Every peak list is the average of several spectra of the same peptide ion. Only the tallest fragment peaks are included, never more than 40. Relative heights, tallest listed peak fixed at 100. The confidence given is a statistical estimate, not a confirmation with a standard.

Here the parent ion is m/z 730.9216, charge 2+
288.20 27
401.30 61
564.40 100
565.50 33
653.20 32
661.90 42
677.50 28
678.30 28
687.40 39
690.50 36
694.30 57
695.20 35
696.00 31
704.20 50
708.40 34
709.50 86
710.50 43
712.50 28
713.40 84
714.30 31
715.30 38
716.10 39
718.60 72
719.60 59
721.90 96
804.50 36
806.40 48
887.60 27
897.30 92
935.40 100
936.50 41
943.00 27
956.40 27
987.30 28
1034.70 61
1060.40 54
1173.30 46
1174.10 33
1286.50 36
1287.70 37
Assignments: 288.20 y2, 401.30 y3, 564.40 y4, 677.50 y5, 806.40 y6, 935.40 y7, 1034.70 y8, 897.30 b8, 1060.40 b9, 1286.50 b11, 721.90 parent-H2O^2, 565.50 y4 13C, 936.50 y7 13C, 1287.70 b11 13C
Candidate sequences:
1) IEALVEELYLLR [99%]
Mods: none
Elemental formula: C68H113N15O20
Calculated mass: 1459.8286 Da
Order not shown by the fragments: I1-L4

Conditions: Source species: Schizosaccharomyces pombe. Fragmentation by CID. MS2 resolution: low (0.5 m/z tolerance).